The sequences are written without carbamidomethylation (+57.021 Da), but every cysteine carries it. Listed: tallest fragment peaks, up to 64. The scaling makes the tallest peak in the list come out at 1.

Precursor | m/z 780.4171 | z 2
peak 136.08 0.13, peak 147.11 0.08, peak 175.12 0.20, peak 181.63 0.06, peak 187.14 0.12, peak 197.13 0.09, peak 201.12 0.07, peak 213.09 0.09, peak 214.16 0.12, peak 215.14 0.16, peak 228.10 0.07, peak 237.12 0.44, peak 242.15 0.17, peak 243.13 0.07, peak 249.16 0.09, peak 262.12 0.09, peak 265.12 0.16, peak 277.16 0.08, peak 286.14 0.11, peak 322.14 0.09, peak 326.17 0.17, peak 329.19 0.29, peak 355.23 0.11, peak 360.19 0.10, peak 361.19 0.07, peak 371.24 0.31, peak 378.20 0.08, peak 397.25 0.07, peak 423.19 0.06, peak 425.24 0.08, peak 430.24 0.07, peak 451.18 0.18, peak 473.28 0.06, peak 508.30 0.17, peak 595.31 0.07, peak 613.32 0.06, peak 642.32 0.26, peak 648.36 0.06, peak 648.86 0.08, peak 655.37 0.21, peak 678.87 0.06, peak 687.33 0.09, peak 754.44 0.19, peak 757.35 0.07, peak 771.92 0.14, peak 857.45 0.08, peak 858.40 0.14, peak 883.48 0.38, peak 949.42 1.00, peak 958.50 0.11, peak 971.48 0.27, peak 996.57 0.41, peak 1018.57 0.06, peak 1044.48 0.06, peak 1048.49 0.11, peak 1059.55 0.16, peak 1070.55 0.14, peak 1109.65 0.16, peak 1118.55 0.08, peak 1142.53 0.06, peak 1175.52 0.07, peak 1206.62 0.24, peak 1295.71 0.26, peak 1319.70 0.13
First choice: TYGEILEVFHPVR - near certain
Modifications: none; Monoisotopic mass: 1558.8144 Da; Precursor mass error: +3.4 ppm; Share of listed intensity explained: 37%; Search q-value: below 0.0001; Organism: Cricetulus griseus; Order taken from the database: T1-Y2, P11-V12
Fragment annotation: 175.12 is y1; 371.24 is y3; 508.30 is y4; 655.37 is y5; 754.44 is y6; 883.48 is y7; 996.57 is y8; 1109.65 is y9; 1295.71 is y11; 648.36 is y11++; 265.12 is b2; 322.14 is b3; 451.18 is b4; 237.12 is a2; 423.19 is a4; 136.08 is imm Y; 648.86 is y11++ iso1
Probably mixed in: LYTLVLTDPDAPSR [z=2] - 277.16 is b2; 378.20 is b3; 430.24 is y4; 642.32 is y6; 757.35 is y7; 858.40 is y8; 971.48 is y9; 1070.55 is y10

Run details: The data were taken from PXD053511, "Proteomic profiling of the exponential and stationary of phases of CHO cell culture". The sample under study is from Cricetulus griseus. The sample: strain: CHO-K1GS (non-antibody producing); material: cell pellet; medium: CD FortiCHO with 4 mM L-glutamine; treatment: cycloheximide before harvest; dose: 100 µg/ml for 5 min; time: 96 h (exponential phase). The protease used was trypsin. MS instrument: Orbitrap Eclipse | fragmentation: HCD.